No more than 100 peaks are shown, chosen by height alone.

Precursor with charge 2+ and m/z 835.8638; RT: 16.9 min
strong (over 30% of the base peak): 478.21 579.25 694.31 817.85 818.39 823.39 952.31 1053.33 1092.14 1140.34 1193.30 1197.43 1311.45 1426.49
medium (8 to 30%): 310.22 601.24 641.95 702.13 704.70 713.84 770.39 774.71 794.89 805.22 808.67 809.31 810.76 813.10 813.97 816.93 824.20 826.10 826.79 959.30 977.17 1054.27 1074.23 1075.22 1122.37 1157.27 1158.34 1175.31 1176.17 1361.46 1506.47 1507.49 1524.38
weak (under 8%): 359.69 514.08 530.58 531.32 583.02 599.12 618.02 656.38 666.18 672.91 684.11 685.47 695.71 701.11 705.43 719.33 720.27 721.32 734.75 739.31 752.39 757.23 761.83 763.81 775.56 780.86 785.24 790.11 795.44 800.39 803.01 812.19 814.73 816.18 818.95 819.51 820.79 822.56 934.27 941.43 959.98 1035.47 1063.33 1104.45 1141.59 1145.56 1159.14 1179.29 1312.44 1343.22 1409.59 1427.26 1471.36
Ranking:
  MLDNGSTEEDTPAYK (very high)
Neutral mass: 1669.713 Da; Specificity: one end was not made by the enzyme; Residues whose order the peaks leave open: P12-A13
Assignments: y2 +YK 310.22; y4 +PA 478.21; y5 +T 579.25; y6 +D 694.31; y7 +E 823.39; y8 +E 952.31; y9 +T 1053.33; y10 +S 1140.34; y11 +G 1197.43; y11++ 599.12; y12 +N 1311.45; y13 +D 1426.49; y13++ 713.84; y14++ +L 770.39; b6 618.02; b7 +T 719.33; b9 +EE 977.17; b11 +DT 1193.30; b13 +PA 1361.46; b14 +Y 1524.38; y7-H2O 805.22; y8-H2O 934.27; y10-H2O 1122.37; y13-H2O++ 704.70; b5-NH3 514.08; b6-NH3 601.24; b7-H2O 701.11; b7-NH3 702.13; b9-H2O 959.30; b10-H2O 1074.23; b11-H2O 1175.31; b14-H2O 1506.47; b14-NH3 1507.49; prec-H2O++ 826.79; y7 isotope 824.20; y9 isotope 1054.27; b10-H2O isotope 1075.22; y12 isotope 1312.44

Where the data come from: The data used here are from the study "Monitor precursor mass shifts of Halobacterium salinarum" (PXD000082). Organisms in this study: Halobacterium salinarum and Homo sapiens. Sample details: strain: NRC-1; material: gas vesicle-depleted cell lysate; medium: complex Halobacterium medium with trace metals (CM+). The digestion used trypsin. Fragmentation was carried out by CID, with LTQ Orbitrap as the instrument. MS2 resolution: low (0.5 m/z tolerance).